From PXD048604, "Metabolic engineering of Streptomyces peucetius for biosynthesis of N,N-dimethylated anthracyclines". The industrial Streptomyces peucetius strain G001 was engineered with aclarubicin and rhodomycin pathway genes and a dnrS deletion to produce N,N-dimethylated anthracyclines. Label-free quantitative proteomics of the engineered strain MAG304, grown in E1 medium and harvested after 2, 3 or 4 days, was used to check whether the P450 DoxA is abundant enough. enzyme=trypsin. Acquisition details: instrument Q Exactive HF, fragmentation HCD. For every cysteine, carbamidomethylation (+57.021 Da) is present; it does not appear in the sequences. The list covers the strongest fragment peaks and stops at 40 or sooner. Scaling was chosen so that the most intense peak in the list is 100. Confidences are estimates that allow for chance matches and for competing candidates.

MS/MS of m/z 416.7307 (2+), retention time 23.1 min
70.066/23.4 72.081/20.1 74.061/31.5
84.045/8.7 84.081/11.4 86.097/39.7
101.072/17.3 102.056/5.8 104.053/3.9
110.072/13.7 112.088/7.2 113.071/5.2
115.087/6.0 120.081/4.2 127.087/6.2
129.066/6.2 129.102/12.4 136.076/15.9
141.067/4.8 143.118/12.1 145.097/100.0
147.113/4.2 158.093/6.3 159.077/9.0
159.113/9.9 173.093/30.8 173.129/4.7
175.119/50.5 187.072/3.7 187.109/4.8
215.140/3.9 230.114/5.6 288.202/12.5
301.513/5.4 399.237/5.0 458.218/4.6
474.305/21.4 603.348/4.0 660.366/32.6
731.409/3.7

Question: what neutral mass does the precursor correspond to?
The value is 831.447 Da, the product of (m/z − 1.00728) and 2.

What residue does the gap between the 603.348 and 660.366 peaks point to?
For a gap of 57.018, the match is glycine (G), with residue mass 57.021.

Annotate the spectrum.
72.081 → imm. V
74.061 → a(1)
84.045 → imm. E-H2O
86.097 → imm. L/I
101.072 → internal AG-CO
102.056 → imm. E
112.088 → imm. R-NH3
129.066 → internal AG
145.097 → a(2)
158.093 → y(1)-NH3
159.077 → internal GE-CO
159.113 → internal SV-CO
173.093 → b(2)
175.119 → y(1)
187.072 → internal GE
187.109 → internal SV
230.114 → b(3)
288.202 → y(2)
474.305 → y(4)
603.348 → y(5)
660.366 → y(6)
731.409 → y(7)

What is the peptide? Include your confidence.
TAGESVLR - 99%

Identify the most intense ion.
That peak, m/z 145.097, is a(2): the first 2 residues (TA), charge 1+, minus CO.

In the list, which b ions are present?
b2 and b3.

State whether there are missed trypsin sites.
It has none.